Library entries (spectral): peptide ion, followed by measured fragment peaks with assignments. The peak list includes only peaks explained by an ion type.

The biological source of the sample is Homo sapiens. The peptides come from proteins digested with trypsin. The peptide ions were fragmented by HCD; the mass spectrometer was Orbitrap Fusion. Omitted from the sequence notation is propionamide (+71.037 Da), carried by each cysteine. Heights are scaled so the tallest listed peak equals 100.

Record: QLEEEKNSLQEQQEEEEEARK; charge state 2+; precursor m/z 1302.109
- [1293.610, 100] prec-NH3++
- [374.251, 35] y3
- [1404.623, 31] y11
- [890.411, 26] y7
- [1732.789, 25] y14
- [503.295, 23] y4
- [1293.102, 22] prec-H2O++
- [1533.694, 22] y12 isotope
- [632.340, 21] y5
- [761.384, 20] y6
- [1147.521, 19] y9
- [1276.590, 17] y10 isotope
- [1019.462, 17] y8
- [259.094, 16] internal EE
- [1275.578, 16] y10
- [854.388, 15] b7-NH3
- [241.083, 14] internal EE-H2O
- [612.260, 12] b5-NH3
- [1532.692, 12] y12
- [482.229, 11] b4-H2O
- [1645.796, 11] y13
- [739.369, 10] b6-H2O
- [1974.918, 10] y16
- [1071.515, 10] b9
- [242.151, 9] b2
- [872.417, 8] y7-H2O
- [611.271, 8] b5-H2O
- [853.403, 8] b7-H2O
- [941.425, 8] b8-NH3
- [214.156, 8] a2
- [483.213, 8] b4-NH3
- [303.216, 7] y2
- [225.124, 5] b2-NH3
Confidence in the match: 0.99

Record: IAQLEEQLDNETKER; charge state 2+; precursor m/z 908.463
- [313.188, 100] b3
- [1390.648, 61] y11
- [1261.605, 58] y10
- [776.391, 50] y6
- [891.418, 47] y7
- [1004.502, 46] y8
- [1503.731, 43] y12
- [1132.561, 41] y9
- [185.129, 28] b2
- [175.120, 25] y1
- [200.104, 24] internal AQ
- [533.305, 21] y4
- [304.162, 17] y2
- [442.231, 15] internal AQLE
- [157.134, 15] a2
- [426.272, 14] b4
- [243.134, 14] internal LE
- [214.156, 13] internal QL-CO
- [1115.541, 13] y9-NH3
- [242.151, 13] internal QL
- [1373.633, 12] y11-NH3
- [432.259, 11] y3
- [354.166, 10] internal LEE-H2O
- [371.193, 9] internal QLE
- [555.317, 9] b5
- [1243.599, 9] y10-H2O
- [1372.635, 9] y11-H2O
- [812.421, 8] b7
- [372.177, 7] internal LEE
- [662.351, 7] y5
- [285.192, 7] a3
- [500.238, 7] internal QLEE
- [1486.714, 7] y12-NH3
- [225.124, 7] internal LE-H2O
- [398.278, 7] a4
- [684.360, 6] b6
- [1114.554, 6] y9-H2O
- [874.392, 6] y7-NH3
- [759.367, 5] y6-NH3
- [259.092, 5] internal EE
- [258.109, 5] internal EQ
- [241.082, 5] internal EE-H2O
- [353.184, 5] internal QLE-H2O
- [987.476, 5] y8-NH3
- [807.881, 4] y13-NH3++
- [296.161, 4] b3-NH3
- [851.919, 4] y14++
- [369.142, 4] internal EEQ-H2O
- [387.152, 4] internal EEQ
- [807.395, 4] y13-H2O++
- [1614.778, 3] y13-NH3
- [752.371, 3] y12++
- [215.140, 3] internal LE-CO
- [1631.781, 3] y13
- [873.407, 3] y7-H2O
- [816.398, 3] y13++
- [240.098, 3] internal EQ-H2O
- [925.503, 3] b8
- [538.294, 3] b5-NH3
- [537.303, 2] b5-H2O
- [656.366, 2] a6
- [986.493, 2] y8-H2O
- [415.231, 2] y3-NH3
Confidence in the match: 0.99

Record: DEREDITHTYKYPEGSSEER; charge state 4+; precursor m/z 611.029
- [664.292, 100] y6
- [645.248, 56] b5
- [890.386, 49] y8
- [793.333, 40] y7
- [304.162, 34] y2
- [175.120, 33] y1
- [859.384, 31] b7
- [520.241, 26] y4
- [758.336, 21] b6
- [607.272, 20] y5
- [1053.450, 19] y9
- [445.696, 19] y8++
- [199.109, 17] internal PE-CO
- [292.166, 14] internal YK
- [530.223, 14] b4
- [227.104, 14] internal PE
- [841.371, 12] b7-H2O
- [239.116, 12] internal TH
- [556.281, 9] internal TYKY
- [433.203, 9] y3
- [401.180, 7] b3
- [261.124, 6] internal YP
- [284.126, 6] internal PEG
- [393.215, 6] internal TYK
- [265.118, 6] internal TY
- [767.846, 5] b12-NH3++
- [259.094, 5] internal EE
- [549.252, 5] b9++
- [287.138, 5] y2-NH3
- [518.261, 4] internal KYPE
- [217.083, 4] a2
- [211.120, 4] internal TH-CO
- [286.154, 4] y2-H2O
Confidence in the match: 0.99

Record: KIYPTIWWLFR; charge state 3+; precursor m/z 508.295
- [159.092, 100] Imm-W
- [621.353, 30] y4
- [175.119, 19] y1
- [435.272, 18] y3
- [120.081, 13] Imm-F
- [136.076, 12] Imm-Y
- [807.431, 10] y5
- [322.189, 9] y2
- [716.436, 8] b6
- [405.252, 8] b3
- [603.349, 7] b5
- [272.176, 6] internal IW-CO
- [305.161, 6] y2-NH3
- [312.192, 5] internal PTI
- [158.093, 5] y1-NH3
- [294.184, 5] internal PTI-H2O
- [300.171, 4] internal IW
- [199.109, 4] internal PT
Confidence in the match: 0.99

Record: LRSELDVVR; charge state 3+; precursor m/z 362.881
- [86.097, 100] Imm-L/I
- [486.268, 37] b4
- [274.188, 32] y2
- [175.119, 31] y1
- [488.284, 30] y4
- [373.257, 26] y3
- [458.273, 15] a4
- [88.040, 14] Imm-D
- [253.166, 12] b2-NH3
- [187.108, 11] internal DV-CO
- [257.161, 9] y2-NH3
- [714.380, 7] b6
- [270.193, 6] b2
- [158.093, 5] y1-NH3
- [215.103, 5] internal DV
- [84.045, 4] Imm-E-H2O
- [599.353, 4] b5
- [102.056, 4] Imm-E
- [357.224, 4] b3
- [171.150, 3] internal VV-CO
- [470.273, 3] y4-H2O
- [217.083, 3] internal SE
- [112.088, 3] Imm-R-NH3
- [571.358, 2] a5
- [189.087, 2] internal SE-CO
- [329.230, 2] a3
- [199.146, 2] internal VV
- [127.087, 2] b2-NH3++
- [244.140, 1] y6+++
- [468.261, 1] b4-H2O
- [356.232, 1] y3-NH3
- [340.199, 1] b3-NH3
- [229.119, 1] internal LD
- [696.370, 1] b6-H2O
Confidence in the match: 0.99